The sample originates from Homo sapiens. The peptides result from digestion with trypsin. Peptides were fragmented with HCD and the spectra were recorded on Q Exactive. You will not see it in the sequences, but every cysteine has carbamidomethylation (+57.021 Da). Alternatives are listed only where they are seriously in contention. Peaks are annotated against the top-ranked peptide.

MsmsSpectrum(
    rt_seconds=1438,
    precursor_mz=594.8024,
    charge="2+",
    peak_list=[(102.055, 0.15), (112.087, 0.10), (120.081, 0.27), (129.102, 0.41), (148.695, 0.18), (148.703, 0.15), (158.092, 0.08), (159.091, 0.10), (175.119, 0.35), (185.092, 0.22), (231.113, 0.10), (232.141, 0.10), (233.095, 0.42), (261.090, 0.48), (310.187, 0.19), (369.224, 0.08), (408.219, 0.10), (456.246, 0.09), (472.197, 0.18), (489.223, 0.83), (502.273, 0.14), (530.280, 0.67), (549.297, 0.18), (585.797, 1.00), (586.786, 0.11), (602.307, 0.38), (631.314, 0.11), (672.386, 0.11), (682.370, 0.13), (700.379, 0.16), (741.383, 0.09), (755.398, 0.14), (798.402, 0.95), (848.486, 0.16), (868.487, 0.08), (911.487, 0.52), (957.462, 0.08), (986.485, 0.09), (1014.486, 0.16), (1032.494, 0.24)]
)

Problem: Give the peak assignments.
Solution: 175.12 -> y1; 232.14 -> y2; 489.22 -> y4; 602.31 -> y5; 408.22 -> y7++; 530.28 -> y9++; 261.09 -> b2; 700.38 -> b6; 957.46 -> b8; 1014.49 -> b9; 158.09 -> y1-NH3; 472.20 -> y4-NH3; 741.38 -> y6-NH3; 798.40 -> y7-NH3; 911.49 -> y8-NH3; 456.25 -> y8-NH3++; 682.37 -> b6-H2O; 102.06 -> a1; 233.10 -> a2; 672.39 -> a6; 986.49 -> a9; 585.80 -> parent-H2O++; 112.09 -> immonium R-NH3

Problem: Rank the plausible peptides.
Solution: EMIGRIPCGR, 99%

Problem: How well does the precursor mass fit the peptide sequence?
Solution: A theoretical m/z of 594.8024 puts the error at -0.1 ppm.

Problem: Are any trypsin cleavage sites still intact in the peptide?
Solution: missed=1; after R5.

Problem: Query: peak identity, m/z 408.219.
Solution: Peak at m/z 408.219, assigned y7++: the last 7 residues (GRIPCGR), charge 2+.

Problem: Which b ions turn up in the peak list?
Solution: b2, b6, b8 and b9.